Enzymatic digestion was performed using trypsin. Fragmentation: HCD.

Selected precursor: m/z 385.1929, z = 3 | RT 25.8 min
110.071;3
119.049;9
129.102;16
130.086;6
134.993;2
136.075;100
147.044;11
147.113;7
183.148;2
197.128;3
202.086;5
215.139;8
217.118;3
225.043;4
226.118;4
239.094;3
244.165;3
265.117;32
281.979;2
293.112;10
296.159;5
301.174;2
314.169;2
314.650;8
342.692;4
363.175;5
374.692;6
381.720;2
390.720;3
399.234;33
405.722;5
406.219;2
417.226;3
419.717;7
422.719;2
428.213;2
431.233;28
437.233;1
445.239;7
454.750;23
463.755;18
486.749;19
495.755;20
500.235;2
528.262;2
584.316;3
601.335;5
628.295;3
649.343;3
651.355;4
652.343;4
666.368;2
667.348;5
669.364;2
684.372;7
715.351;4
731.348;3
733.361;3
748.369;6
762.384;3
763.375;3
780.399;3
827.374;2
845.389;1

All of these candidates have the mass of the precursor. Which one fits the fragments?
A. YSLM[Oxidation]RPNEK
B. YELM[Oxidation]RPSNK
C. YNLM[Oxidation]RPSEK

B
Ion matches (b and y): 2 for A, 9 for B and 3 for C.

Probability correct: 99%
Annotation: 147.113 y1 | 445.239 y4 | 601.335 y5 | 301.174 y5 2+ | 748.369 y6 | 374.692 y6 2+ | 431.233 y7 2+ | 495.755 y8 2+ | 293.112 b2 | 129.102 y1-H2O | 130.086 y1-NH3 | 428.213 y4-NH3 | 584.316 y5-NH3 | 684.372 y6-CH4SO | 731.348 y6-NH3 | 342.692 y6-CH4SO 2+ | 399.234 y7-CH4SO 2+ | 422.719 y7-NH3 2+ | 463.755 y8-CH4SO 2+ | 486.749 y8-H2O 2+ | 265.117 a2 | 417.226 internal LM[Oxidation]R | 136.075 imm Y